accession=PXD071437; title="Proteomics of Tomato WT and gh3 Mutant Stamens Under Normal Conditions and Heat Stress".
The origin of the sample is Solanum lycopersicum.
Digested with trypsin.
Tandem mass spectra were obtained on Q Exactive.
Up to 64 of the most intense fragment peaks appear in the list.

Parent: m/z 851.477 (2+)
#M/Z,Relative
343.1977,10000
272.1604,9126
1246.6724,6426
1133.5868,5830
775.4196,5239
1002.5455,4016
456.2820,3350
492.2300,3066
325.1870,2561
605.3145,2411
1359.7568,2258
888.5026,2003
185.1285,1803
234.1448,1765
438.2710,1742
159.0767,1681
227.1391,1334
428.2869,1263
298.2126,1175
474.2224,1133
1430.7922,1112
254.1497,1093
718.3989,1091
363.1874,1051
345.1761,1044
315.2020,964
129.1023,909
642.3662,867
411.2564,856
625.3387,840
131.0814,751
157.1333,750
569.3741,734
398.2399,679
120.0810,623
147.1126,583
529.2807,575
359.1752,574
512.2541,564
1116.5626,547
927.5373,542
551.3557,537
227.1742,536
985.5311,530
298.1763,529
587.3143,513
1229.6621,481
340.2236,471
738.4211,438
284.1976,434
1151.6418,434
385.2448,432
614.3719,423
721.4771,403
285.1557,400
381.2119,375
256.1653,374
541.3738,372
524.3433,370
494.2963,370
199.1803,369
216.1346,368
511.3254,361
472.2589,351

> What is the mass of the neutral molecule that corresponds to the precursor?
1700.939 Da, obtained as 2 × (m/z − 1.00728).

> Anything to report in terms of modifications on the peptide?
No reportable modification.

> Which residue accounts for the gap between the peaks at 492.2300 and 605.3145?
Spacing 113.0845 -> leucine or isoleucine (L/I), residue mass 113.0841.

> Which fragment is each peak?
343.1977 b_4 | 272.1604 b_3 | 1246.6724 y_11 | 1133.5868 y_10 | 775.4196 y_7 | 1002.5455 y_9 | 456.2820 b_5 | 492.2300 y_4 | 325.1870 b_4-H2O | 605.3145 y_5 | 1359.7568 y_12 | 888.5026 y_8 | 185.1285 internal AL | 234.1448 y_2 | 438.2710 b_5-H2O | 159.0767 b_2 | 428.2869 a_5 | 298.2126 internal LAI | 474.2224 y_4-H2O | 1430.7922 y_13 | 254.1497 b_3-H2O | 718.3989 y_6 | 363.1874 y_3 | 345.1761 y_3-H2O | 315.2020 a_4 | 129.1023 y_1-H2O | 131.0814 a_2 | 157.1333 internal AL-CO | 398.2399 internal NLGL | 147.1126 y_1 | 359.1752 internal LMN | 1116.5626 y_10-NH3 | 927.5373 b_9 | 551.3557 b_6-H2O | 227.1742 internal IL | 284.1976 internal LGL | 285.1557 internal NLG | 256.1653 internal ALA | 199.1803 internal IL-CO | 216.1346 y_2-H2O | 472.2589 internal ILMN

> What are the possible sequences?
SALAILMNLGLIEESK (99%)